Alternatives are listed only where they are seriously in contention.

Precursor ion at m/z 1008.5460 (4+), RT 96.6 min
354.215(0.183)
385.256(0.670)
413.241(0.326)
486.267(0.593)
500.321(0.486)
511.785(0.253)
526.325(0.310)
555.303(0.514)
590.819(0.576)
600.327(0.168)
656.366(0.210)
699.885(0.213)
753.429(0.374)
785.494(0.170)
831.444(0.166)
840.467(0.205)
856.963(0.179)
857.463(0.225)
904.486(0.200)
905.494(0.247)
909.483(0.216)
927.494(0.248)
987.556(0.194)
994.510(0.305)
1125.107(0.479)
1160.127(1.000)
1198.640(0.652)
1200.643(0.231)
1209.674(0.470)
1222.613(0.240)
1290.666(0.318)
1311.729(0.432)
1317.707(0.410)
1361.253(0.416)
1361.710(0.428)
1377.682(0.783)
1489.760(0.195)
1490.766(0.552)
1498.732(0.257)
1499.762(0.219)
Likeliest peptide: RLTDPGLSSLSALSSQVANLPNTVQHMLLSDALTPQKK (confidence 90%)
Mods: none; Molecular formula: C174H296N50O57S; Monoisotopic mass: 4030.1521 Da; Error: +0.7 ppm; Matched intensity: 55%; Backbone bonds with an ion: 13 of 37; From protein: Transcription factor 20 (Tcf20, Q9EPQ8); Protein positions: 475-512; Species: Mus musculus; Stretches of unproven order: R1-D4, P5-L7, L10-A12, S15-Q16, A18-N22, T23-L29, S30-D31, A32-T34, P35-K38
Annotation:
y4	500.32
y7 +ALT	785.49
y9 +SD	987.56
y16++	905.49
y21++	1160.13
y22++ +V	1209.67
b4	486.27
b7 +PGL	753.43
b8 +S	840.47
b9 +S	927.49
b12 +LSA	1198.64
b13 +L	1311.73
b13++	656.37
b14++ +S	699.89
b17++ +SQV	856.96
y22-H2O++	1200.64
b3-NH3	354.22
b9-H2O	909.48
b10-H2O++	511.79
b11-H2O++	555.30
b12-H2O++	590.82
b17++ 13C	857.46
Likely interfering peptide: GLIEIISNAAEYENIPIR (2+, m/z 1008.04): y3 385.26, b4 413.24, b5 526.33, y7 904.49, y13 1489.76

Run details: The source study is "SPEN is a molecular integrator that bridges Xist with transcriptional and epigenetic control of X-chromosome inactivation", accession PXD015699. The specimen is from Mus musculus. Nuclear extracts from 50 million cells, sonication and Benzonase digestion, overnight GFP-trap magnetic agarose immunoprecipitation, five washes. Experimental condition: material: nuclear extract; extract: GFP-trap immunoprecipitate. Digested with trypsin. Setup: Q Exactive HF-X, HCD.